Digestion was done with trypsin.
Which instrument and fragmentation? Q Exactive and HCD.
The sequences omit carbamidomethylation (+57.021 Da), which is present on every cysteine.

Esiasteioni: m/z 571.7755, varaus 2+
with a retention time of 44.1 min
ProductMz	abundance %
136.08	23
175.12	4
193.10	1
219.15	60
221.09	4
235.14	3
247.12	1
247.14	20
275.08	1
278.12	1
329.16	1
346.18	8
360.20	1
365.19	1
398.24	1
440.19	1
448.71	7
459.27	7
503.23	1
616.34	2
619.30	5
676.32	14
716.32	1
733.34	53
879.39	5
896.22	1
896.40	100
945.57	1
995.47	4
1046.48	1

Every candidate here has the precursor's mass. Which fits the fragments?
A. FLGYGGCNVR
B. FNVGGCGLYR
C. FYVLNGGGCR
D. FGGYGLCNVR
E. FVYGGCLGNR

E

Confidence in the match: near certain, 99%
Matched peaks:
imm Y	136.08
y1	175.12
int YG-CO	193.10
a2	219.15
int YG	221.09
b2	247.14
int GGC	275.08
int YGG	278.12
y3-NH3	329.16
y3	346.18
y8-NH3^2	440.19
y8^2	448.71
y4	459.27
y5	619.30
y6	676.32
y7-NH3	716.32
y7	733.34
y8-NH3	879.39
y8	896.40
y9	995.47